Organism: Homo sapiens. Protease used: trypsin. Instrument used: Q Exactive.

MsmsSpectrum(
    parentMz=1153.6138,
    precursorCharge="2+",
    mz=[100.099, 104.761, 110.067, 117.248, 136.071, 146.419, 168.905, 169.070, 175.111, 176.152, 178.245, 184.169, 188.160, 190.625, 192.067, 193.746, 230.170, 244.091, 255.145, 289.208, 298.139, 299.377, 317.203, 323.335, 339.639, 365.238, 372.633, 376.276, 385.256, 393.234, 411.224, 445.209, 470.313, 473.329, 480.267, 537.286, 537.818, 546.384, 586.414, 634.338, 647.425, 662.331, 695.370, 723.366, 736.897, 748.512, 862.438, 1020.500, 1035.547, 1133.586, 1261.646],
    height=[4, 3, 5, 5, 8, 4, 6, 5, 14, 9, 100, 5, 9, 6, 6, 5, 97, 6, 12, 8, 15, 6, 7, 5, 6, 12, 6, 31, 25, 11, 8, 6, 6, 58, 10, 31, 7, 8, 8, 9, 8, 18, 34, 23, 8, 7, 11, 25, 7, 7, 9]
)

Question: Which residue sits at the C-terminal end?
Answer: Lysine [K].

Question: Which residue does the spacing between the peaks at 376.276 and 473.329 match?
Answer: Delta = 97.053; match: proline (P) (residue mass 97.053).

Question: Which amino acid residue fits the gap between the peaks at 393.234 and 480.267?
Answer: Difference 87.033, in line with serine (S) (residue mass 87.032).

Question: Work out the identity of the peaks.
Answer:
- 376.276: y1 +K(tmt)
- 473.329: y2 +P
- 586.414: y3 +I
- 393.234: b1 +(tmt)-Y
- 480.267: b2 +S
- 537.286: b3 +G
- 723.366: b4 +W
- 1020.500: b7 +PAE
- 1133.586: b8 +I
- 1261.646: b9 +Q
- 365.238: a1
- 695.370: a4
- 298.139: PAE internal
- 411.224: PAEI internal
- 230.170: intact tag

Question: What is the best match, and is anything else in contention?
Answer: (tmt)-YSGWPAEIQIEGC(cam)IPK(tmt)
Confidence: 0.99

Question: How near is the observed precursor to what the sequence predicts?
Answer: The computed m/z is 1153.6164; the error is therefore -2.2 ppm.